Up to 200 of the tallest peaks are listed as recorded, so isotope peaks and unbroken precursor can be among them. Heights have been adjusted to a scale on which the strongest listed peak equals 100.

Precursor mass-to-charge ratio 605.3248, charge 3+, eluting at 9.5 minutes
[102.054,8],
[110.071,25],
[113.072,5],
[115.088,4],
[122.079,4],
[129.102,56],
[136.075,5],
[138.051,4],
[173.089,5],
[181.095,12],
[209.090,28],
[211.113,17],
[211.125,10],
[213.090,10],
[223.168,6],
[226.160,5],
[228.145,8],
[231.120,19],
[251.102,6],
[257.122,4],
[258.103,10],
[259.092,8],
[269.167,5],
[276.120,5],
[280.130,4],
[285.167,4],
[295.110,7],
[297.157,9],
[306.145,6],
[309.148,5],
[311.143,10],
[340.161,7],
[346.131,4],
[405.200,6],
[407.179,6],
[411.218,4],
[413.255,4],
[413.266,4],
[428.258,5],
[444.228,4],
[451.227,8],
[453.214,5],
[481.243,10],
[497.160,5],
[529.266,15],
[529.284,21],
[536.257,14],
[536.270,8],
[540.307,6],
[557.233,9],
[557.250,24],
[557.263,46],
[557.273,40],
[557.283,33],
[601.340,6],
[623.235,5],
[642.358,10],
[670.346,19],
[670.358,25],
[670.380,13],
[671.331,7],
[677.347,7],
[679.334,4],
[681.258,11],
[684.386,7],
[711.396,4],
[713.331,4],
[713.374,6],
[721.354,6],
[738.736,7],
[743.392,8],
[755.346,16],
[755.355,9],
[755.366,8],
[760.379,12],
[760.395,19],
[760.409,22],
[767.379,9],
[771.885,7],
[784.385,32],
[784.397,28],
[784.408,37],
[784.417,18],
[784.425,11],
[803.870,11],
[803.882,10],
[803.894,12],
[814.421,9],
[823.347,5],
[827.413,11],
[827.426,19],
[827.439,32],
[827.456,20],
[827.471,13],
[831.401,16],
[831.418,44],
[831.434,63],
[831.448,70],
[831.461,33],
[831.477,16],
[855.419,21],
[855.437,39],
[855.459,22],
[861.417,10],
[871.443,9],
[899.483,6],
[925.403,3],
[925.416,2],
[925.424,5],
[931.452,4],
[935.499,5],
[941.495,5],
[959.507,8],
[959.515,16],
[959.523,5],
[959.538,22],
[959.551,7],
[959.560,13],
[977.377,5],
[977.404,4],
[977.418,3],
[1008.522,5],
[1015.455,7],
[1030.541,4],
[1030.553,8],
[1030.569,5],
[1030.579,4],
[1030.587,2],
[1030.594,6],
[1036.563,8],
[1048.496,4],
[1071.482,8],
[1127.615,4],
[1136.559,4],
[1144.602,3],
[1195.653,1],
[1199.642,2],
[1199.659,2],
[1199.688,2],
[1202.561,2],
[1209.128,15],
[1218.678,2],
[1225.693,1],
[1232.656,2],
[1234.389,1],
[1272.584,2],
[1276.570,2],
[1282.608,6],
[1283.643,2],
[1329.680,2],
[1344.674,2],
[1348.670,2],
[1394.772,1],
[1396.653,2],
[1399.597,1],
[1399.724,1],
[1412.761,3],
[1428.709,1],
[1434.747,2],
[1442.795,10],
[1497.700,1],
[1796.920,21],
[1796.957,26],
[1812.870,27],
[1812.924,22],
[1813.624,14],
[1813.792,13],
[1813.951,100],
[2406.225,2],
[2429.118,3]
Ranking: {"AREAELNAKAQRLSQE": "90%"}
Elemental formula: C74H128N26O27; Error: +4.6 ppm; Bond coverage: 8 of 15; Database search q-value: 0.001; Protein: Nucleobindin-1 (NUCB1, Q02818); Residues: 356-371; Taxon: Homo sapiens; Precursor neutral mass: 1812.953 Da
Identified fragments:
mz,ion
276.120,y2
760.395,y6
831.434,y7
959.538,y8
1030.553,y9
1144.602,y10
228.145,b2
557.263,b5
670.346,b6
784.397,b7
855.437,b8
259.092,y2-NH3
346.131,y3-NH3
814.421,y7-NH3
340.161,b3-NH3
767.379,b7-NH3
1036.563,b10-H2O
642.358,a6
827.439,a8
1813.951,precursor
102.054,E immonium

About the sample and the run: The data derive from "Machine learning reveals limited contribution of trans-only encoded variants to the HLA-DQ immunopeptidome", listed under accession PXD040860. The sample under study is from Homo sapiens. Sample conditions: run type: fraction series; strain: IHW09090; material: HLA-homozygous B lymphoblastoid cells; medium: RPMI with 15% fetal bovine serum and sodium pyruvate; extract: HLA-DQ-bound peptides (SPVL3 antibody affinity eluate); fraction: RP-HPLC fraction 17. Enzyme: none (no digestion step). Spectra were acquired on TripleTOF 5600.